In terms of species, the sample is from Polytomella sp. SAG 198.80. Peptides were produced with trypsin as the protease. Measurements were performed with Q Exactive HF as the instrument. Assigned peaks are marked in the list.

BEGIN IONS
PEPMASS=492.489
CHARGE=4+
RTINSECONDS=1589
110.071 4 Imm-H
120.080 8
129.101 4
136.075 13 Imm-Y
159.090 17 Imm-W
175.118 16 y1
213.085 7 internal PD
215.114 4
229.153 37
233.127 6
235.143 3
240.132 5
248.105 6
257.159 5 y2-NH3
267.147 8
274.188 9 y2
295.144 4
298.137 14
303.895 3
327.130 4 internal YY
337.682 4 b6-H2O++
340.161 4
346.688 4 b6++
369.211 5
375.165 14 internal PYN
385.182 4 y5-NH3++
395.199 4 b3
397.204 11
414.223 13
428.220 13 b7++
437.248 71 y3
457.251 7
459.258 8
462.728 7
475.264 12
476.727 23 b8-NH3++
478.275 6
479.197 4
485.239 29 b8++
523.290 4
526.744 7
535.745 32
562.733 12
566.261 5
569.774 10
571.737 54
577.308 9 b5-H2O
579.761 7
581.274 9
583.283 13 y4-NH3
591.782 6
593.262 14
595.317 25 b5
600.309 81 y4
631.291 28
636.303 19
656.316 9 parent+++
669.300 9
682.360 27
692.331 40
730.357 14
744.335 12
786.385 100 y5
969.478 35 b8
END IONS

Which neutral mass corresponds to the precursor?
(m/z − 1.00728) × 4 = 1965.927 Da.

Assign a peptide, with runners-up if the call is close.
#1 HKELSPYNPDWYYVR 99%

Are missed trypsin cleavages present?
Missed cleavages: 1; C-terminal to K2.

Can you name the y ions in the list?
y1, y2, y3, y4 and y5.